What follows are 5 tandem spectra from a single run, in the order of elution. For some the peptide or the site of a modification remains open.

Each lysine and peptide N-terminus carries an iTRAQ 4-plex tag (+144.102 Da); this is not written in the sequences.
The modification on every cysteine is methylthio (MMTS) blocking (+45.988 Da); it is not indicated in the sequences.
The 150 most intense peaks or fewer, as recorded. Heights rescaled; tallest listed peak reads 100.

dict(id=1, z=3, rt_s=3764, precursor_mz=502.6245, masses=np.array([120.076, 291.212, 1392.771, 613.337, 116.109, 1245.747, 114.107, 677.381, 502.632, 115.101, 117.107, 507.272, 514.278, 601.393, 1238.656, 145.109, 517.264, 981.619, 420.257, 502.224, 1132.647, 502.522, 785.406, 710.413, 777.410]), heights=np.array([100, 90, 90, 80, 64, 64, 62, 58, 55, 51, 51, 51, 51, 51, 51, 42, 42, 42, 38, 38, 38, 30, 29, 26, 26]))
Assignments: none
Best match: no confident match

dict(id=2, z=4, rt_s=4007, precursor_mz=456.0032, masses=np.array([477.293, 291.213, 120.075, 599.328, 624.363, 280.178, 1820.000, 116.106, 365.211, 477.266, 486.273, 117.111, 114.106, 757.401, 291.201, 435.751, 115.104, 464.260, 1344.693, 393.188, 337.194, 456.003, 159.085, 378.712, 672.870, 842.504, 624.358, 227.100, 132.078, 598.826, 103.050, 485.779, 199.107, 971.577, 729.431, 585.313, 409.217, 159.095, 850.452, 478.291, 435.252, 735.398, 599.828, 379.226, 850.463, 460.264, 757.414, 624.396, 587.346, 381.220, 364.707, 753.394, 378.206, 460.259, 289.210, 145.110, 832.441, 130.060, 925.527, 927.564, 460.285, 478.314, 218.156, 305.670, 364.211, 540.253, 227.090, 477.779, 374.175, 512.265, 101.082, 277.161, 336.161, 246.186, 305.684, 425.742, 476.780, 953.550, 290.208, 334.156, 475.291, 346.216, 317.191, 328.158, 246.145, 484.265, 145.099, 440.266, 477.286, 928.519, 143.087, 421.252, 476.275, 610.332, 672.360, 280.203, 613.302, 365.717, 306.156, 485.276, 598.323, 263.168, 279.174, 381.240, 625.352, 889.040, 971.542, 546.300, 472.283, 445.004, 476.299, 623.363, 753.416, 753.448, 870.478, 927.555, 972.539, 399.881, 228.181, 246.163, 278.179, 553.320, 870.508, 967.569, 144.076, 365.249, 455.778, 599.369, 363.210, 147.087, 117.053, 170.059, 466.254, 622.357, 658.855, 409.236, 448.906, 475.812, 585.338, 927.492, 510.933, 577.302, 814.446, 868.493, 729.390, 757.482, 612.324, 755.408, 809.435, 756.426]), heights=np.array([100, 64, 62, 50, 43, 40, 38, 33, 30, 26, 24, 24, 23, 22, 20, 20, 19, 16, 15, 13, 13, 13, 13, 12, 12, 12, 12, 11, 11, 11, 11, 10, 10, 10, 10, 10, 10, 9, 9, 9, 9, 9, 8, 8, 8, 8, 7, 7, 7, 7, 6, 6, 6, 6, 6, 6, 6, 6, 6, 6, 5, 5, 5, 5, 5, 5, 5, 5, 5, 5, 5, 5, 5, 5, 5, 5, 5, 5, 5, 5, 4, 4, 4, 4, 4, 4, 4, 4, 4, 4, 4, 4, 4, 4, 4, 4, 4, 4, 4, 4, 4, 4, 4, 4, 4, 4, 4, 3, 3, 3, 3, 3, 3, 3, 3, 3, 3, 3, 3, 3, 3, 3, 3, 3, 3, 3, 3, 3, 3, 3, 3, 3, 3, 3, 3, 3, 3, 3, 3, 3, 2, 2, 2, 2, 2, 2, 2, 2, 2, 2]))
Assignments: none
Best match: no peptide assigned

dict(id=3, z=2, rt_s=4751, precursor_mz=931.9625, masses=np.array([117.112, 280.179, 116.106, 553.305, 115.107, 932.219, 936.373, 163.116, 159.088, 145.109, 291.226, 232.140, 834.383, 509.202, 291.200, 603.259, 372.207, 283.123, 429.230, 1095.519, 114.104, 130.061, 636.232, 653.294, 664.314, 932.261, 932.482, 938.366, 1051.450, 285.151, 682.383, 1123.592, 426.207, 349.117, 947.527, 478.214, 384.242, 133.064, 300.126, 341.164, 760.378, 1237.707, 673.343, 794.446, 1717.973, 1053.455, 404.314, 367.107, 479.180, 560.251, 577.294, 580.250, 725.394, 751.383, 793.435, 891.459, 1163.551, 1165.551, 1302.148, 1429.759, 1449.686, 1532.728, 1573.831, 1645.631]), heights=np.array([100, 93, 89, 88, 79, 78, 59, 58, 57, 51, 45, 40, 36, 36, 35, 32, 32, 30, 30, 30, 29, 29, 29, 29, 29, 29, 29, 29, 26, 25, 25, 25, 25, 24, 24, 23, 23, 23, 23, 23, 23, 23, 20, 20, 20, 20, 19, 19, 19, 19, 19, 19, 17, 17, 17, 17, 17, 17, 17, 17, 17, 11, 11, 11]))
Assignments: none
Best match: unassigned

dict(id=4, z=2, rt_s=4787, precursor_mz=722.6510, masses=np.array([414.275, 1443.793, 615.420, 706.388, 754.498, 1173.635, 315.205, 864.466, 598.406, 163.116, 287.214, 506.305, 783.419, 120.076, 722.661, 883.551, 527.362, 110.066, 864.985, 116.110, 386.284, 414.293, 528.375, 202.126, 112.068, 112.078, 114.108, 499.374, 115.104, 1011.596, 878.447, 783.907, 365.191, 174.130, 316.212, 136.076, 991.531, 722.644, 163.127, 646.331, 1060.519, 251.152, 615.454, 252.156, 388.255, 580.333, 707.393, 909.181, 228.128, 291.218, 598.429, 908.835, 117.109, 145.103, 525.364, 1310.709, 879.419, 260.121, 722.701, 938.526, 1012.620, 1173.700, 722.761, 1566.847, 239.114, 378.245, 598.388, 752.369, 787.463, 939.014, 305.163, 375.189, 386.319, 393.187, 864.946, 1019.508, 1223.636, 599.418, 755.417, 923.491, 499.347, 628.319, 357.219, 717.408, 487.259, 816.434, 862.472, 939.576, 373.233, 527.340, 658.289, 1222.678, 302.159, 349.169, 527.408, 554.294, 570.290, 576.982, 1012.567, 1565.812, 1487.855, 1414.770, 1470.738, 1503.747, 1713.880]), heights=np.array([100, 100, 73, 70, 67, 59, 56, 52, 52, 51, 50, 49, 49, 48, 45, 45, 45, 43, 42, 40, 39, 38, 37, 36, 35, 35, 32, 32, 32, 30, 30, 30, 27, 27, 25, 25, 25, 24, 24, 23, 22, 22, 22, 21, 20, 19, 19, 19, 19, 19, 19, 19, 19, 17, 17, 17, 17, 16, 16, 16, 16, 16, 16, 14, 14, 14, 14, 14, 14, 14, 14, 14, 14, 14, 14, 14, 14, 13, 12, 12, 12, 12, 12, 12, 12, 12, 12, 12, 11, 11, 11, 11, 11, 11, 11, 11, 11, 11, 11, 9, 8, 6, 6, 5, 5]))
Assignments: none
Best match: no confident match

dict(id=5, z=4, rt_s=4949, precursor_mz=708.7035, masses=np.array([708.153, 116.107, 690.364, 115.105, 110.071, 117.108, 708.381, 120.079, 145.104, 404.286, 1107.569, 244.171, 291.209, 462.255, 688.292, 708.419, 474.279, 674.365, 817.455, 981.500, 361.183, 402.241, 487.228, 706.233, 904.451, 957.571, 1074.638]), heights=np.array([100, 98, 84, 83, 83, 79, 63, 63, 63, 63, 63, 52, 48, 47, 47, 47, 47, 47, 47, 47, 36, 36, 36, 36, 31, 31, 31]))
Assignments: none
Best match: unknown

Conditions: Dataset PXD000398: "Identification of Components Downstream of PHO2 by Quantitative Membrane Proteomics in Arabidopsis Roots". Species of origin: Arabidopsis thaliana. The sample: material: root; fraction: SCX fraction 48. Digestion: trypsin. Recorded on TripleTOF 5600.